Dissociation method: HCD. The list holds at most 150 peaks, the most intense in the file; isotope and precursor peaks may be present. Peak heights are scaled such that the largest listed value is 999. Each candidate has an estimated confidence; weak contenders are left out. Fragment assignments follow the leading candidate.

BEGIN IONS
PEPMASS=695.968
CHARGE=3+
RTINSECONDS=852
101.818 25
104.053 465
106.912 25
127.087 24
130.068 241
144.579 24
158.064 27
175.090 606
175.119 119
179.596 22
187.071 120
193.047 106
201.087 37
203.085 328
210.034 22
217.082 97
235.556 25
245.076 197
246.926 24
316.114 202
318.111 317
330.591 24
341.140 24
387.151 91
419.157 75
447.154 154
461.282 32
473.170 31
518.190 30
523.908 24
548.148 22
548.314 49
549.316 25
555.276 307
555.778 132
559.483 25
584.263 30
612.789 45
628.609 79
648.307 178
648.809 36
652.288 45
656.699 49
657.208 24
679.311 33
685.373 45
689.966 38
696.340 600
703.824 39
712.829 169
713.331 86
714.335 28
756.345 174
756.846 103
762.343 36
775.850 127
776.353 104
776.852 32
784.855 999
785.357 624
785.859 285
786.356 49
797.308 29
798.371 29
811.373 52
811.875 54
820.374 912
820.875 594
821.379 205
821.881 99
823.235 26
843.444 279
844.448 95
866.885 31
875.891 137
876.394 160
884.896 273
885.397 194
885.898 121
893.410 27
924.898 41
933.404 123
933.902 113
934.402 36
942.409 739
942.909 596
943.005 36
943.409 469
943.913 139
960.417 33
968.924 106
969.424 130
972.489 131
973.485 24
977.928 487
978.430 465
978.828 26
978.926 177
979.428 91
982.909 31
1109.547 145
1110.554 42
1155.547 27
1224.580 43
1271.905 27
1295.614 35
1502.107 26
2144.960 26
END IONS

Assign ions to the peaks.
784.855: y15^2
820.374: y16^2
942.409: y18^2
785.357: y15^2+i
175.090: a2
942.909: y18^2+i
820.875: y16^2+i
977.928: y19^2
943.409: y18^2+2i
104.053: Imm-M
978.430: y19^2+i
203.085: b2
318.111: b3
555.276: y10^2
785.859: y15^2+2i
843.444: y8
884.896: y17^2
821.379: y16^2+2i
316.114: internal ADE
245.076: internal DE
885.397: y17^2+i
648.307: y12^2
978.926: y19^2+2i
756.345: y14^2
712.829: y13^2
876.394: y17-18^2+i
447.154: b4
1109.547: y10
943.913: y18^2+3i
875.891: y17-18^2
555.778: y10^2+i
972.489: y9
969.424: y19-18^2+i
775.850: y15-18^2
933.404: y18-18^2
885.898: y17^2+2i
187.071: internal AD
933.902: y18-18^2+i
968.924: y19-18^2
776.353: y15-18^2+i
756.846: y14^2+i
821.881: y16^2+3i
217.082: internal SE
844.448: y8+i
387.151: internal ADEA
979.428: y19^2+3i
713.331: y13^2+i
628.609: y18^3
419.157: a4
811.875: y16-18^2+i
811.373: y16-18^2
548.314: y5
786.356: y15^2+3i
612.789: y11^2
652.288: y19^3
685.373: y6
1224.580: y11
1110.554: y10+i
703.824: y13-18^2
689.966: precursor-18^3
201.087: internal EA
934.402: y18-18^2+2i
648.809: y12^2+i
1295.614: y12
461.282: y4
776.852: y15-18^2+2i
518.190: b5
549.316: y5+i
973.485: y9+i

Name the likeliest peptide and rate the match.
MADEAGSEADHEGTHSTKRG 99%